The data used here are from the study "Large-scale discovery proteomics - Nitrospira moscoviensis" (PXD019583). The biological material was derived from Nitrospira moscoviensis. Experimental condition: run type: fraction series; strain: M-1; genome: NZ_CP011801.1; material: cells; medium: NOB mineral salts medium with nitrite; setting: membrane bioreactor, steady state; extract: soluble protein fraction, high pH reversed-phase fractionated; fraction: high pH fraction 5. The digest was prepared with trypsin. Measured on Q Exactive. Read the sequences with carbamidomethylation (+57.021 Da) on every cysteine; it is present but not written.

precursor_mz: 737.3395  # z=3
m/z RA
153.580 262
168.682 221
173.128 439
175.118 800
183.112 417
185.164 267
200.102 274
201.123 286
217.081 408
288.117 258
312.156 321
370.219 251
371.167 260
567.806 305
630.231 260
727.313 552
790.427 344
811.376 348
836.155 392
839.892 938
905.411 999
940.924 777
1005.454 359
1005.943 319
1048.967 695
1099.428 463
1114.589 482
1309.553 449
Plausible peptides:
1) LSEAMGGVRPLPCDTCQYR, probability 0.99
Mods: only the fixed ones | Elemental formula: C91H148N28O30S3 | Mass error: -5.0 ppm | Matched intensity: 72% | Cleavages seen: 10 of 18 | Protein match: Sirohydrochlorin cobaltochelatase (cbiX, A0A0K2GAX3) | Residues: 242-260 | Species: Nitrospira moscoviensis | Observed mass: 2208.997 Da
Identified fragments: 173.128 a2; 175.118 y1; 183.112 b2-H2O; 201.123 b2; 217.081 internal-SE; 288.117 internal-SEA; 312.156 b3-H2O; 370.219 internal-GGVR; 727.313 y5; 811.376 y13²⁺; 839.892 y14²⁺; 905.411 y15²⁺; 940.924 y16²⁺; 1005.454 y17²⁺; 1048.967 y18²⁺; 1099.428 y8; 1309.553 y10